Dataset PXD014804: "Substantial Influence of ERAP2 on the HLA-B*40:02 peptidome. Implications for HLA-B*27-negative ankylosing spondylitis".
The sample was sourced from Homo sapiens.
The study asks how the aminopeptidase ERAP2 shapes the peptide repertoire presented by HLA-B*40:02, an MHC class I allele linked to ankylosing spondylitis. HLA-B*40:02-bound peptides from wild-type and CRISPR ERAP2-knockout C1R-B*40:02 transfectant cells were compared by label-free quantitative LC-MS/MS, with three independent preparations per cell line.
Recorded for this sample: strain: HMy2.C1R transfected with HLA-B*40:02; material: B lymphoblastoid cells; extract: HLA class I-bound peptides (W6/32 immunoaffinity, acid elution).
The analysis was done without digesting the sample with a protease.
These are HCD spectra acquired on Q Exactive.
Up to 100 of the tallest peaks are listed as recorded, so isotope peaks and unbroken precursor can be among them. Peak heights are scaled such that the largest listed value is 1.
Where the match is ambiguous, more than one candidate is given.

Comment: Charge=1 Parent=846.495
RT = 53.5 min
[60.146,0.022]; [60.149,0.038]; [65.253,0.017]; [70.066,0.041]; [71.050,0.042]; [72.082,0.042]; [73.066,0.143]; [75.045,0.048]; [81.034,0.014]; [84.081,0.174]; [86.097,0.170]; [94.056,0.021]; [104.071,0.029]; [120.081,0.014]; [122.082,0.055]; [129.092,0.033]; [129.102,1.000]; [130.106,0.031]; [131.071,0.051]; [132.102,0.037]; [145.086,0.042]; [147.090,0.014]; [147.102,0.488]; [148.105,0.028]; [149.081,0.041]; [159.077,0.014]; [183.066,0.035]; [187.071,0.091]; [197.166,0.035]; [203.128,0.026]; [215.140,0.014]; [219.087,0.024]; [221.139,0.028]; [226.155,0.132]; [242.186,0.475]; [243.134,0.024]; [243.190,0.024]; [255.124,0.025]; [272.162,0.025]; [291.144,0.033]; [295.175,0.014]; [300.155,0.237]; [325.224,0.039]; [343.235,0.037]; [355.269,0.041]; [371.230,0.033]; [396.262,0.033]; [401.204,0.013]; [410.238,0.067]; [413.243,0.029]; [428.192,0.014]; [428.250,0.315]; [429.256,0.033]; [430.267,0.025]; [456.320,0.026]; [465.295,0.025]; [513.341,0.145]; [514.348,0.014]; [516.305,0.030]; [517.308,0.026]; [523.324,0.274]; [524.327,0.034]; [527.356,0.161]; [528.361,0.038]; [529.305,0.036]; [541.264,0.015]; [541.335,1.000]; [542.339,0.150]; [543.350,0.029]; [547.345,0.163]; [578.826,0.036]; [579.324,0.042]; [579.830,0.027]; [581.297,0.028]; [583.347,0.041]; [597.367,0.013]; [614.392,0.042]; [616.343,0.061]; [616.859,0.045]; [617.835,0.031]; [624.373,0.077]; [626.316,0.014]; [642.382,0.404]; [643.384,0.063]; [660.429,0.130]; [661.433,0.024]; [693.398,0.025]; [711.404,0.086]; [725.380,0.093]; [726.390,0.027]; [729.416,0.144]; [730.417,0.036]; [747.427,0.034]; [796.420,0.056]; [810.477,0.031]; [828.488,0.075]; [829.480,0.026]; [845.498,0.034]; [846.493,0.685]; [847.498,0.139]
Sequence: GELKITSV, firm
Elemental formula: C37H67N9O13 | Calculated mass: 845.4858 Da | Bond coverage: 6 of 7 | Precursor neutral mass: 845.488 Da
Peaks accounted for:
immonium V	72.082
immonium K-NH3	84.081
immonium L/I	86.097
a2	159.077
b2	187.071
int. IT	215.140
int. LK	242.186
int. EL	243.134
int. LK+i	243.190
a3	272.162
b3	300.155
int. KIT-H2O	325.224
int. KIT	343.235
int. LKI	355.269
int. ELK	371.230
b4-H2O	410.238
b4	428.250
b4+i	429.256
int. KITS	430.267
int. LKIT	456.320
a5	513.341
a5+i	514.348
b5-H2O	523.324
b5-H2O+i	524.327
b5	541.335
b5+i	542.339
y5	547.345
b6-H2O	624.373
b6	642.382
b6+i	643.384
y6	660.429
y6+i	661.433
b7-H2O	711.404
b7	729.416
b7+i	730.417
prec-H2O	828.488
prec	846.493
prec+i	847.498